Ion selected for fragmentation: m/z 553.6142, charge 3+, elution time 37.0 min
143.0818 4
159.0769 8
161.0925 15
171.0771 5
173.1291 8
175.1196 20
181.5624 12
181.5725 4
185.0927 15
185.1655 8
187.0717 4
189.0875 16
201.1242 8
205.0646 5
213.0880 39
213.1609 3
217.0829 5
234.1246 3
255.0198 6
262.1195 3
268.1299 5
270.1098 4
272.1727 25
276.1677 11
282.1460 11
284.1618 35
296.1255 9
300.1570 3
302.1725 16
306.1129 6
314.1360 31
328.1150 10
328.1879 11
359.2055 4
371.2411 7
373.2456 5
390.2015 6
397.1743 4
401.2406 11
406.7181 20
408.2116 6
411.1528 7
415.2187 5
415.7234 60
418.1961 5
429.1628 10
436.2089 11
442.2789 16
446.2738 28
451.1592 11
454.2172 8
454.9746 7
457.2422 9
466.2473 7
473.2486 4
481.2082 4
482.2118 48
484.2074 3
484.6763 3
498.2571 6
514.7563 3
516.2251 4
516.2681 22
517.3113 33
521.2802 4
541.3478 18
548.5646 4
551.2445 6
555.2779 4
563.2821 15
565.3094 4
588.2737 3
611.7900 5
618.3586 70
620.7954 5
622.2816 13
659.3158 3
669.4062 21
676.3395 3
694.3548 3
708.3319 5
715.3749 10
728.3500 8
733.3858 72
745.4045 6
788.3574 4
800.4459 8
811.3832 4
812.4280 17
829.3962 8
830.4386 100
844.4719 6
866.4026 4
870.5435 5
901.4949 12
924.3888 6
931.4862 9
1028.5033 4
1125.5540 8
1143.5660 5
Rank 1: TSLVDPDTPDTAK[Acetyl]TR, probability 99%
Mods: acetylation on K13; Error: +2.9 ppm; Share of listed intensity explained: 67%; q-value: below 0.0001; Protein match: Beta-glucan synthesis-associated protein KRE6 (KRE6, P32486)
Labelled peaks: {"830.4386": "y7", "733.3858": "y6", "618.3586": "y5", "415.7234": "y7^2", "213.0880": "int(DP)", "284.1618": "b3-H2O", "517.3113": "y4", "314.1360": "int(PDT)", "446.2738": "y3", "516.2681": "b5", "406.7181": "y7-H2O^2", "175.1196": "y1", "812.4280": "y7-H2O", "189.0875": "b2", "302.1725": "b3", "185.0927": "int(DP-CO)", "161.0925": "a2", "563.2821": "y10-H2O^2", "401.2406": "b4", "328.1879": "int(LVD)", "276.1677": "y2", "328.1150": "int(DPD)", "715.3749": "y6-H2O", "429.1628": "int(DPDT)", "296.1255": "int(PDT-H2O)", "457.2422": "y8-H2O^2", "931.4862": "y8", "728.3500": "b7", "173.1291": "int(SL-CO)", "829.3962": "b8", "185.1655": "int(LV-CO)", "1125.5540": "y10-H2O", "201.1242": "int(SL)", "466.2473": "y8^2", "498.2571": "b5-H2O", "1143.5660": "y10", "415.2187": "int(SLVD)", "217.0829": "int(DT)", "373.2456": "a4", "620.7954": "y11-H2O^2", "171.0771": "b2-H2O", "811.3832": "b8-H2O", "1028.5033": "y9-H2O", "555.2779": "int(PDTAK[Acetyl])", "514.7563": "y9-H2O^2", "213.1609": "int(LV)"}

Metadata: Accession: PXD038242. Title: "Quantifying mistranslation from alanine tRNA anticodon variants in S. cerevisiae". The analysed material came from Saccharomyces cerevisiae. Conditions of this sample: material: cells; medium: medium lacking leucine and uracil. Proteins were digested with trypsin. Spectra were recorded on Orbitrap Eclipse using HCD fragmentation.